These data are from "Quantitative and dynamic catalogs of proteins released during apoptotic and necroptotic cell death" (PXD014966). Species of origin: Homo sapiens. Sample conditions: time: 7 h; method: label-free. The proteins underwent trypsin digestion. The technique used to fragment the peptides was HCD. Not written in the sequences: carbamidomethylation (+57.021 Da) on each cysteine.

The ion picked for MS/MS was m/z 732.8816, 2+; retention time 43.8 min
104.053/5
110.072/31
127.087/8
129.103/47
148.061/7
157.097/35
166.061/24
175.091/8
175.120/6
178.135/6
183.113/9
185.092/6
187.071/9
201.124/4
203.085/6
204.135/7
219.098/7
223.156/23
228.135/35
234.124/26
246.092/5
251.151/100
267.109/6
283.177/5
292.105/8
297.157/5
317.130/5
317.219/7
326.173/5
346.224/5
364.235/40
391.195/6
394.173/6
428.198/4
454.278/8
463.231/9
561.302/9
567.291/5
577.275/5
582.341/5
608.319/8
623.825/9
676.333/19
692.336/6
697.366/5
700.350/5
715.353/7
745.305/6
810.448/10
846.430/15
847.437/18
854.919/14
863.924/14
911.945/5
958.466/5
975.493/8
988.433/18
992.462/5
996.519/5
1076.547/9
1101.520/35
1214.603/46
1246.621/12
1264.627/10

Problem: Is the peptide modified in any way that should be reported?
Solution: None to report.

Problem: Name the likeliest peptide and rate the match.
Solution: LHLLSRPQDGEAE (highly likely)

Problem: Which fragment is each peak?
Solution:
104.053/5 ?
110.072/31 imm H
127.087/8 ?
129.103/47 ?
148.061/7 y1+
157.097/35 ?
166.061/24 ?
175.091/8 ?
175.120/6 ?
178.135/6 ?
183.113/9 int LS-H2O
185.092/6 ?
187.071/9 int GE
201.124/4 int LS
203.085/6 ?
204.135/7 ?
219.098/7 y2+
223.156/23 a2+
228.135/35 ?
234.124/26 ?
246.092/5 ?
251.151/100 b2+
267.109/6 ?
283.177/5 ?
292.105/8 ?
297.157/5 ?
317.130/5 ?
317.219/7 ?
326.173/5 ?
346.224/5 b3-H2O+
364.235/40 b3+
391.195/6 ?
394.173/6 ?
428.198/4 ?
454.278/8 int LSRP
463.231/9 ?
561.302/9 ?
567.291/5 ?
577.275/5 ?
582.341/5 ?
608.319/8 ?
623.825/9 ?
676.333/19 y12++
692.336/6 ?
697.366/5 ?
700.350/5 ?
715.353/7 ?
745.305/6 y7+
810.448/10 ?
846.430/15 ?
847.437/18 ?
854.919/14 ?
863.924/14 ?
911.945/5 ?
958.466/5 ?
975.493/8 ?
988.433/18 y9+
992.462/5 ?
996.519/5 ?
1076.547/9 ?
1101.520/35 y10+
1214.603/46 y11+
1246.621/12 ?
1264.627/10 ?

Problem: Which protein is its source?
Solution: Nurim (NRM, Q8IXM6), residues 250 to 262.

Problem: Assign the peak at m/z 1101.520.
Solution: The ion y10+ accounts for m/z 1101.520: the last 10 residues (LSRPQDGEAE), charge 1+.

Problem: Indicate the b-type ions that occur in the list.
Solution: b2 and b3.